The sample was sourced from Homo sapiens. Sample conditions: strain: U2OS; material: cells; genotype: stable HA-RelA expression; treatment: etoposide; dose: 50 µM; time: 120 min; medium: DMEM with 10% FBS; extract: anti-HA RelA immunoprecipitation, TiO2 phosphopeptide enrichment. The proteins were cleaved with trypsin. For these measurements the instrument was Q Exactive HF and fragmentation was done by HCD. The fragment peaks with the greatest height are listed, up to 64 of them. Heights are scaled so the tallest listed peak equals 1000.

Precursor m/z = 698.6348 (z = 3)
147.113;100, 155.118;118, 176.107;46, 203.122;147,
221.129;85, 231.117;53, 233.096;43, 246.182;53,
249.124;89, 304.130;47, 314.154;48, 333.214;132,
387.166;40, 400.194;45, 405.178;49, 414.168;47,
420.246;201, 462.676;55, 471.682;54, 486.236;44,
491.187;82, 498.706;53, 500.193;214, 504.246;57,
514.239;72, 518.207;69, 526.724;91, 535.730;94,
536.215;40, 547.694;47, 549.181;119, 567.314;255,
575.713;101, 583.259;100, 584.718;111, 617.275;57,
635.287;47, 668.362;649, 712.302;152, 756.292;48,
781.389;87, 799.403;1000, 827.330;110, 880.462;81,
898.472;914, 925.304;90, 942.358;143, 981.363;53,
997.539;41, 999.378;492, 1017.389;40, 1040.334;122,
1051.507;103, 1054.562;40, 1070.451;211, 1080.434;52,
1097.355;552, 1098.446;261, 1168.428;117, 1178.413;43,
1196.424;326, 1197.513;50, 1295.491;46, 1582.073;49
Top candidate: AGDRNS(ph)EDDGVVMTFSSVK
How sure: very high
Monoisotopic mass: 2092.8773 Da | Mass error: +2.5 ppm | Backbone bonds with an ion: 13 of 18 | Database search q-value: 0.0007
Labelled peaks: 799.403: y7+, 898.472: y8+, 668.362: y6+, 1097.355: b10+, 999.378: b10-H3PO4+, 1196.424: b11+, 1098.446: b11-H3PO4+, 567.314: y5+, 500.193: b10-H3PO4++, 420.246: y4+, 712.302: b7-H3PO4+, 203.122: internal-VM-CO, 942.358: b9-H3PO4+, 333.214: y3+, 1040.334: b9+, 549.181: b10++, 1168.428: a11+, 827.330: b8-H3PO4+, 147.113: y1+, 583.259: b6-H3PO4+, 925.304: b8+, 249.124: internal-TF, 781.389: y7-H2O+, 221.129: internal-TF-CO, 880.462: y8-H2O+, 514.239: b5+, 471.682: b9-H3PO4++, 231.117: internal-VM, 246.182: y2+, 1197.513: b12-H3PO4+, 414.168: b8-H3PO4++, 1295.491: b12+, 400.194: b4+, 1178.413: b11-H2O+, 233.096: internal-MT, 997.539: y9+, 1054.562: y10+